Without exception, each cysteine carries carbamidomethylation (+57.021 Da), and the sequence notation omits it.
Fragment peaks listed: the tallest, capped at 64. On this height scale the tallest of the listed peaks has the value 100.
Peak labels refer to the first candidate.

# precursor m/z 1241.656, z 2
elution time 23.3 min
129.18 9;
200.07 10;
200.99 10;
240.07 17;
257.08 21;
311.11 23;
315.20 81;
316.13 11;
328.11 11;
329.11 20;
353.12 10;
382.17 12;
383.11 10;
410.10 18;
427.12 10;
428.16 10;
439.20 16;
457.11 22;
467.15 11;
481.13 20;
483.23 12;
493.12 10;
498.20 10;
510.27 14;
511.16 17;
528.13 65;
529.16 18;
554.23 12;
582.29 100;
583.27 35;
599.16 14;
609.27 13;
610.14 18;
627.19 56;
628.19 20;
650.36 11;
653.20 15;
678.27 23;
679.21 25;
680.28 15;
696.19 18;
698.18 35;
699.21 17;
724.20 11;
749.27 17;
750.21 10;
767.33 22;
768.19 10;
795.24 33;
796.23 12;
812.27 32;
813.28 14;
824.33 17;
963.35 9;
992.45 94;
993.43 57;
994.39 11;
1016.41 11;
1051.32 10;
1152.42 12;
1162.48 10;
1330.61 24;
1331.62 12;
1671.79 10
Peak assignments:
y3: 315.20
y4: 428.16
y6: 582.29
y7: 653.20
y9: 767.33
y10: 824.33
y12: 992.45
y14: 1162.48
y16: 1330.61
b2: 200.99
b3: 329.11
b4: 457.11
b5: 528.13
b6: 627.19
b7: 698.18
b8: 812.27
b11: 1051.32
b12: 1152.42
y2-H2O: 200.07
y4-H2O: 410.10
y5-H2O: 467.15
y9-H2O: 749.27
b3-H2O: 311.11
b5-H2O: 510.27
b5-NH3: 511.16
b6-H2O: 609.27
b6-NH3: 610.14
b8-NH3: 795.24
b10-NH3: 963.35
a6: 599.16
b5 isotope: 529.16
y6 isotope: 583.27
b6 isotope: 628.19
b7 isotope: 699.21
y9-H2O isotope: 750.21
y9 isotope: 768.19
b8-NH3 isotope: 796.23
b8 isotope: 813.28
y12 isotope: 993.43
y16 isotope: 1331.62
Sequence: AEQQAVANPAATPAGLPAGGGAPGLPAK
Certainty: very strong
Modifications: none
Backbone bonds with an ion: 17 of 27
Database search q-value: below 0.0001
Protein: SOSS complex subunit B homolog (CG5181, Q9VM17)
Location: 116-143
Precursor neutral mass: 2481.297 Da

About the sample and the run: The study covers Drosophila melanogaster and Homo sapiens. Sample details: strain: S2. Protein cleavage by trypsin. Acquired on Orbitrap Fusion. Fragment tolerance: 0.5 m/z.